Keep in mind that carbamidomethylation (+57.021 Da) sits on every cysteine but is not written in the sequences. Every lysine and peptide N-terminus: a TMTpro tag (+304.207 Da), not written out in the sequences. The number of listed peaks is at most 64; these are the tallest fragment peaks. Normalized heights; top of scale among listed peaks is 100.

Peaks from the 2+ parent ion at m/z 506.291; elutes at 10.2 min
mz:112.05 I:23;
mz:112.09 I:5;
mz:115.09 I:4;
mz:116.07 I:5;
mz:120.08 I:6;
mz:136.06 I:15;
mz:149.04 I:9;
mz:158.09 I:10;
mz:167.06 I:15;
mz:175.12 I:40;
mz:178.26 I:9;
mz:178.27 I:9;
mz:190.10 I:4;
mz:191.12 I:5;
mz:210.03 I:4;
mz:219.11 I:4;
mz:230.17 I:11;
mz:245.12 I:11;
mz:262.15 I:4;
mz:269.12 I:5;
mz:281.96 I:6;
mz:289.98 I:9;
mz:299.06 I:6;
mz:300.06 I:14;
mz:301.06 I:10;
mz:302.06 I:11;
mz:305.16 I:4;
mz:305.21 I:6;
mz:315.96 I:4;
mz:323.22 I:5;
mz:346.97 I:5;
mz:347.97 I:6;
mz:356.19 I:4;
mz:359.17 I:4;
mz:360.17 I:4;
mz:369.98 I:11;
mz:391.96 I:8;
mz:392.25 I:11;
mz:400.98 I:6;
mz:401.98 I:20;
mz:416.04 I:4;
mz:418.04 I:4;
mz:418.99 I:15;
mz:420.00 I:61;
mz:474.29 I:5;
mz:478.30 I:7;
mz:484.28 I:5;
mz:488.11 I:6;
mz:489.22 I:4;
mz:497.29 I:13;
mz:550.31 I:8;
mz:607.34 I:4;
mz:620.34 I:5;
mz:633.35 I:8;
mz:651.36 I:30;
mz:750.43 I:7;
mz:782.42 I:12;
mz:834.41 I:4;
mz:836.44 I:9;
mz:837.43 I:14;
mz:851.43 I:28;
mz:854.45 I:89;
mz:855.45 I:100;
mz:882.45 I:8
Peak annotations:
175.12,y1+
262.15,y2+
620.34,y6+
392.25,b1+
550.31,b3+
651.36,b4+
750.43,b5+
158.09,y1-NH3+
245.12,y2-NH3+
633.35,b4-H2O+
497.29,precursor-H2O++
112.09,immonium R-NH3
305.21,tag ion
Shortlist:
* SSATVSR (99%)
Modified residues: only the fixed ones; Share of listed intensity explained: 20%; Bonds covered: 5 of 6; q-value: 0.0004; Organism: Mus musculus; Neutral mass: 1010.567 Da

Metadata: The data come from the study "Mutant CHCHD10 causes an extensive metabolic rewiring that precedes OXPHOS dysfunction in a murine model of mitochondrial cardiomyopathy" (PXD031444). Material from Mus musculus was analysed. Experimental condition: material: heart. Protease used: trypsin. The fragmentation method was HCD, and the measurements were made on Orbitrap Fusion Lumos.